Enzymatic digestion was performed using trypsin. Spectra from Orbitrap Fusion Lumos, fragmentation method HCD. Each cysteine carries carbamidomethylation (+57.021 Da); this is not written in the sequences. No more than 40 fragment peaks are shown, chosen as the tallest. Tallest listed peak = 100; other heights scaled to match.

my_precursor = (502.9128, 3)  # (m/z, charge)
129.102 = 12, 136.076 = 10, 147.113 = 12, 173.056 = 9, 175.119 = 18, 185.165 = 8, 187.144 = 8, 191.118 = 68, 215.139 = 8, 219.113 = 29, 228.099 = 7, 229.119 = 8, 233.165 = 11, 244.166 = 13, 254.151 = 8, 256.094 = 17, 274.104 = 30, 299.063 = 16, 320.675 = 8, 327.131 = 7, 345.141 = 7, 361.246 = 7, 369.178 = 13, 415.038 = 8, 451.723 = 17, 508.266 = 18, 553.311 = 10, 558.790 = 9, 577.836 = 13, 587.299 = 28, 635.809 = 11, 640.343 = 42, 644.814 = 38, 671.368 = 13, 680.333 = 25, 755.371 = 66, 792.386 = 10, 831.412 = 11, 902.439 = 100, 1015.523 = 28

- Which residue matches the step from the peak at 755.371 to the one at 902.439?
  That is a gap of 147.068, so it matches phenylalanine (F) (residue mass 147.068).

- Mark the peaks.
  {"immonium Y": 136.076, "internal-DG": 173.056, "y(1)": 175.119, "internal-TL-CO": 187.144, "a(2)": 191.118, "internal-TL": 215.139, "b(2)": 219.113, "internal-DGT-H2O": 256.094, "internal-DGT": 274.104, "y(5)++": 320.675, "internal-ADGT": 345.141, "y(7)++": 451.723, "y(8)++": 508.266, "y(4)": 553.311, "y(9)++": 558.790, "y(10)++": 587.299, "y(11)-H2O++": 635.809, "y(5)": 640.343, "y(11)++": 644.814, "y(12)++": 680.333, "y(6)": 755.371, "y(7)": 902.439, "y(8)": 1015.523}

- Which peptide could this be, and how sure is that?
  - FADGTLFDSSYKR (near certain)

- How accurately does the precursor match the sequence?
  From the calculated m/z, 502.9123, an error of +1.0 ppm follows.